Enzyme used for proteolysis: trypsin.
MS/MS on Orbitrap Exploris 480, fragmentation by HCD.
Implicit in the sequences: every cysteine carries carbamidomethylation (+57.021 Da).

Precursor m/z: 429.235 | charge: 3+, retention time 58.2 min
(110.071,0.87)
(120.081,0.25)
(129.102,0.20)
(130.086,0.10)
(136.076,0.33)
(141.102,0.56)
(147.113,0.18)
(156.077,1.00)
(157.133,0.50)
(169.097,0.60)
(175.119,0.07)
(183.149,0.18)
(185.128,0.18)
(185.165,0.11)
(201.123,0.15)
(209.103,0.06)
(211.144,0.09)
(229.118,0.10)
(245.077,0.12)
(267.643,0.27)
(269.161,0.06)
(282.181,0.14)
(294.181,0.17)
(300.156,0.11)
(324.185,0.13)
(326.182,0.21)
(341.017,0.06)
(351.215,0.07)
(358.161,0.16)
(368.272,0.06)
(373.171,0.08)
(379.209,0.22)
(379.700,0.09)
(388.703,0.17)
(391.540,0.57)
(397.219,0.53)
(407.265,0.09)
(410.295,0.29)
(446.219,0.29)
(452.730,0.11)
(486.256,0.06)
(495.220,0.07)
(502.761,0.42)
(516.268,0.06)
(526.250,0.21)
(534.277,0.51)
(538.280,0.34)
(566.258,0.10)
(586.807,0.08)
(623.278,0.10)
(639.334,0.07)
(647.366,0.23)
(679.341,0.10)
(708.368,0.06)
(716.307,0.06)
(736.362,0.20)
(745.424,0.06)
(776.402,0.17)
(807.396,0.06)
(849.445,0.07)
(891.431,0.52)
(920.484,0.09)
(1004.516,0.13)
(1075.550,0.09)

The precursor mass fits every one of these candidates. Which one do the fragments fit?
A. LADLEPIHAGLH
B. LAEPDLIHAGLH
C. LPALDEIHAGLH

C, namely LPALDEIHAGLH.

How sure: high
Identified fragments: 110.071 -> H immonium | 141.102 -> PA-CO internal | 156.077 -> y1 | 157.133 -> AL-CO internal | 169.097 -> PA internal | 183.149 -> a2 | 185.128 -> AL internal | 201.123 -> LD-CO internal | 209.103 -> HA internal | 211.144 -> b2 | 229.118 -> LD internal | 245.077 -> DE internal | 267.643 -> y5²⁺ | 269.161 -> y2 | 282.181 -> b3 | 300.156 -> ALD internal | 324.185 -> y6²⁺ | 326.182 -> y3 | 358.161 -> LDE internal | 379.209 -> y4-H2O | 379.700 -> y7-H2O²⁺ | 388.703 -> y7²⁺ | 391.540 -> y11³⁺ | 397.219 -> y4 | 446.219 -> y8²⁺ | 495.220 -> DEIH internal | 502.761 -> y9²⁺ | 526.250 -> PALDE internal | 534.277 -> y5 | 538.280 -> y10²⁺ | 586.807 -> y11²⁺ | 639.334 -> b6 | 647.366 -> y6 | 776.402 -> y7 | 891.431 -> y8 | 1004.516 -> y9 | 1075.550 -> y10